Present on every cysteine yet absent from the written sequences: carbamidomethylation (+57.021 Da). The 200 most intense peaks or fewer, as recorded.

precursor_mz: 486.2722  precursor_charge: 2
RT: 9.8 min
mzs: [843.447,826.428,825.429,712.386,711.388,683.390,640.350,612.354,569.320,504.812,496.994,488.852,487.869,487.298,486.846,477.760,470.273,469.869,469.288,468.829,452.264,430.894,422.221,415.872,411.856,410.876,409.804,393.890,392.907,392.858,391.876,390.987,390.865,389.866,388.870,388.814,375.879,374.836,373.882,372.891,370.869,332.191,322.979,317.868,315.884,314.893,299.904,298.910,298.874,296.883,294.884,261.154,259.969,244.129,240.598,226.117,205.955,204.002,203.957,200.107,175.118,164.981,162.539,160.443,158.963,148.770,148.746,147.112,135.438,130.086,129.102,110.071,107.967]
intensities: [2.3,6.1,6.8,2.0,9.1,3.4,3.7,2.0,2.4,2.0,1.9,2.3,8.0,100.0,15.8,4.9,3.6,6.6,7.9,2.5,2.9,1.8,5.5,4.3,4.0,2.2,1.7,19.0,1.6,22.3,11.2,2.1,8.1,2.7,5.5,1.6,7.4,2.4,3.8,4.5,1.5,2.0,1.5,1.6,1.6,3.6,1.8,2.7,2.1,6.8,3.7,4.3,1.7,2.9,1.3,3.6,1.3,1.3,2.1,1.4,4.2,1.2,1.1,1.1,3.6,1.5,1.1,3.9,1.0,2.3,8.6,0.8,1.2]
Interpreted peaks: b7 at 711.388; y1-H2O at 129.102; b8 at 825.429; b8 isotope at 826.428; parent-NH3++ at 477.760; y2 at 261.154; y1 at 147.112; b6 at 640.350; a7 at 683.390; y2-NH3 at 244.129; y1-NH3 at 130.086; b7 isotope at 712.386; a6 at 612.354; y3 at 332.191
Proposed sequence: IRNGQAANK
Confidence in the match: confident, 99%
Modifications: none
Chemical formula: C39H70N16O13
Monoisotopic mass: 970.5308 Da
Bonds covered: 3 of 8
Protein match: Small ribosomal subunit protein uS8 (rpsH, Q9KNZ8)
Residues: 14-22
Order not fixed by the main ion series: I1-A6

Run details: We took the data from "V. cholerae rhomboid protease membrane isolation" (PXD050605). Origin (species): Vibrio cholerae O1 biovar El Tor str. N16961. Sample details: strain: N16961; material: membrane fraction; fraction: gel band 10. Cleavage enzyme: trypsin. The spectra were recorded on Orbitrap Fusion Lumos.